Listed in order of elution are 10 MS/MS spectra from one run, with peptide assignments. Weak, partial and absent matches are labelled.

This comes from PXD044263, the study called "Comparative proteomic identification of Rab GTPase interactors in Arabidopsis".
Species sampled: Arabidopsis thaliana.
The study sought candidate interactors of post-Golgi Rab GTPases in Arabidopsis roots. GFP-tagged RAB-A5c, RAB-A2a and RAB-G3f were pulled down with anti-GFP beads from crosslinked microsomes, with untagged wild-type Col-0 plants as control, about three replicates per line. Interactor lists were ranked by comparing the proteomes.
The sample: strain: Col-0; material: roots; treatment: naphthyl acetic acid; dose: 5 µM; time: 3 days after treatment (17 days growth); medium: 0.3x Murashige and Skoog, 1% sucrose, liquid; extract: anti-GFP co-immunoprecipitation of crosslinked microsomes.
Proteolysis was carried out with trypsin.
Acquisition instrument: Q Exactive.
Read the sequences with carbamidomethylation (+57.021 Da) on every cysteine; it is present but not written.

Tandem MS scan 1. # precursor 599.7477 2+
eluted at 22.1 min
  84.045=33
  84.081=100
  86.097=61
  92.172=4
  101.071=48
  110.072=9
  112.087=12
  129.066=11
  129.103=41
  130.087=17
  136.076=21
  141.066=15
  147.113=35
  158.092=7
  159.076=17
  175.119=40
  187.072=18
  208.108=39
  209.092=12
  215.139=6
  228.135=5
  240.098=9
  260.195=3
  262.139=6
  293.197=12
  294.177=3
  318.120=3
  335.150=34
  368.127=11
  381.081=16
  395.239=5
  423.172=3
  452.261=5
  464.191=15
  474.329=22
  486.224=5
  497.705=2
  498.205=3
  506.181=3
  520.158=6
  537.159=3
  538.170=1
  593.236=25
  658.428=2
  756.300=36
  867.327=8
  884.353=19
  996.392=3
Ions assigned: none made
Peptide call: none found

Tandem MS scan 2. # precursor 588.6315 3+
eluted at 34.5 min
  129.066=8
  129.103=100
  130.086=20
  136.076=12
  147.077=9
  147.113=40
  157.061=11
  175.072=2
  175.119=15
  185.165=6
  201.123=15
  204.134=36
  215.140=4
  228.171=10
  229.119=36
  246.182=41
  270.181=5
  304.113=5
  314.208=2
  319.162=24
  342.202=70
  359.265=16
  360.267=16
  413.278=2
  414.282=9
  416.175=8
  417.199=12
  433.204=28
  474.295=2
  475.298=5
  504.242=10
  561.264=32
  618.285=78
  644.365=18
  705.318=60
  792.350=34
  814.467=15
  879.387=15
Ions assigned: none made
Peptide call: no confident match

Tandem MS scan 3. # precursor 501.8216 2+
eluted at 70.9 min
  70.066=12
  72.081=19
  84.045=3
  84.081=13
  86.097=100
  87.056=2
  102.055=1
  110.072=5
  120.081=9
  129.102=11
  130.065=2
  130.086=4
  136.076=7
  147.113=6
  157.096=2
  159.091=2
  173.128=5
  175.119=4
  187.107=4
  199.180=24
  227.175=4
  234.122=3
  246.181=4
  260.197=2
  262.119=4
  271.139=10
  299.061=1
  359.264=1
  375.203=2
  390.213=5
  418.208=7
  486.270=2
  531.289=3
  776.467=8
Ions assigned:
y1 +K: 147.11
y2 +V: 246.18
y3 +I: 359.26
y7: 776.47
b2 +LL: 227.18
y1-H2O: 129.10
y1-NH3: 130.09
a2: 199.18
int GV: 157.10
int NF-CO: 234.12
int NF: 262.12
int GVN: 271.14
int NFI: 375.20
int GVNF: 418.21
immonium V: 72.08
immonium K-NH3: 84.08
immonium L/I: 86.10
immonium N: 87.06
immonium F: 120.08
Peptide call: LLGVNFIVK, possible, 60% or another sequence or form, possible, 40%

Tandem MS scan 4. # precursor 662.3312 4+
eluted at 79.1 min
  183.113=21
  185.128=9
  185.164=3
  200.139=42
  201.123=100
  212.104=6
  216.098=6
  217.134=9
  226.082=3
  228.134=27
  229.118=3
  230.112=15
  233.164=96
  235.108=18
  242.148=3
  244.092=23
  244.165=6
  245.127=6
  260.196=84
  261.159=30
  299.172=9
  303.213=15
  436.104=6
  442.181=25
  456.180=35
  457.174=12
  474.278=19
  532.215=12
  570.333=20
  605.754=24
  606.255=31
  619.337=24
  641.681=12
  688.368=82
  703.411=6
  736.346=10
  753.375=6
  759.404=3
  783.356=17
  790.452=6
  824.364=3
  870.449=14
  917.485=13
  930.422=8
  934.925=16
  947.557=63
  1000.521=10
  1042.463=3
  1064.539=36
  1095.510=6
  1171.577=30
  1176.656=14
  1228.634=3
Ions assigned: none made
Peptide call: not identified

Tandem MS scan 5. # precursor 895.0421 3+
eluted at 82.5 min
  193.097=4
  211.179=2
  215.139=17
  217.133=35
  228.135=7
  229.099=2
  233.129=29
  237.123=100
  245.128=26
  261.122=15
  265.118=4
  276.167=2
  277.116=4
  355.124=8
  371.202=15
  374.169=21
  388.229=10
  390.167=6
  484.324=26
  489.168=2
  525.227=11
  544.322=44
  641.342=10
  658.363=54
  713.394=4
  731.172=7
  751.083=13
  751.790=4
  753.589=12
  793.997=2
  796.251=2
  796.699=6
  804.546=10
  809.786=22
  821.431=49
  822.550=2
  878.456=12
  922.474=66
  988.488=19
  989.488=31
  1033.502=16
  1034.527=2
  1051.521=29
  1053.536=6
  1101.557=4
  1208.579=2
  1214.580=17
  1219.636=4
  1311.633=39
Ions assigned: none made
Peptide call: no confident match

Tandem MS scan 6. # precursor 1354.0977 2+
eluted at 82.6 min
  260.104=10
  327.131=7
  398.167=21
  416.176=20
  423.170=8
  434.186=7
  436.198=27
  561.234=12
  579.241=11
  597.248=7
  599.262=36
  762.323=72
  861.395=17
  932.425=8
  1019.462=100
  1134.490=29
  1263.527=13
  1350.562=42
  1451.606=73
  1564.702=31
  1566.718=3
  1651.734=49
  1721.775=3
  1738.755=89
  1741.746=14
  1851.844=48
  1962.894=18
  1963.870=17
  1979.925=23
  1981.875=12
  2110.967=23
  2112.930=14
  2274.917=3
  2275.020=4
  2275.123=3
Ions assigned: none made
Peptide call: unidentified

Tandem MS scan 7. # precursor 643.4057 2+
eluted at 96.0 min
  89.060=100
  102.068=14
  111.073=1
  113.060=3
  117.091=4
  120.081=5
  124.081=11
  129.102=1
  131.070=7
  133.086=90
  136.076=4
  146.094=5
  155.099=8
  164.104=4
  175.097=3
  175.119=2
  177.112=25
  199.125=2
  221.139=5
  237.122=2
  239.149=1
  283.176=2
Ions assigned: none made
Peptide call: not identified

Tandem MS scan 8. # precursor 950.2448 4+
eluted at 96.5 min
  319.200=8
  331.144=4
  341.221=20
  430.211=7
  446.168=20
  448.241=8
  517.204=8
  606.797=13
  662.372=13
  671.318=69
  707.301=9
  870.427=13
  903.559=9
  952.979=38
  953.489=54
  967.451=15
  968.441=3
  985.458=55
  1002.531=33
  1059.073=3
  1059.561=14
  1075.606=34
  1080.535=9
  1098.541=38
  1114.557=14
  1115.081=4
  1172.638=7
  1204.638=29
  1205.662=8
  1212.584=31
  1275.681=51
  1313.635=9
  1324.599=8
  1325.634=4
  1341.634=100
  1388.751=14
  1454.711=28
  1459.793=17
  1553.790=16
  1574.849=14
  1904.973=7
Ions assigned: none made
Peptide call: none found

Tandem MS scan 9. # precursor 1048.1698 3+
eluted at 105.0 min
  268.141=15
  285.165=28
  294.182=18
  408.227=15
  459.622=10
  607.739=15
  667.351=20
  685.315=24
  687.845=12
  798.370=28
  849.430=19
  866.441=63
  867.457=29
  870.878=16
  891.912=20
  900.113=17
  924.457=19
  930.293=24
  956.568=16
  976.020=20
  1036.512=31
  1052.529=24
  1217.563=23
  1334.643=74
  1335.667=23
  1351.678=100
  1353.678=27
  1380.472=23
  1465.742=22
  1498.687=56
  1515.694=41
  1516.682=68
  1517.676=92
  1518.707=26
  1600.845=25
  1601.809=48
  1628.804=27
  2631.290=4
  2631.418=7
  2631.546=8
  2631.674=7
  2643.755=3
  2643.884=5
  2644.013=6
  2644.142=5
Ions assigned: none made
Peptide call: no confident match

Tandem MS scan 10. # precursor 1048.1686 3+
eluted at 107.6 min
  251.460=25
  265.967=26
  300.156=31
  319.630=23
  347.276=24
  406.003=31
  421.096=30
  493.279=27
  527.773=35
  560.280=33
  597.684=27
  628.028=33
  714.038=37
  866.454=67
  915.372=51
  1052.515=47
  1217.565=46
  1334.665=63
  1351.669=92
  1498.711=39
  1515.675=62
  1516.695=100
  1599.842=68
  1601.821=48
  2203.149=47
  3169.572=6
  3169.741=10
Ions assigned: none made
Peptide call: unidentified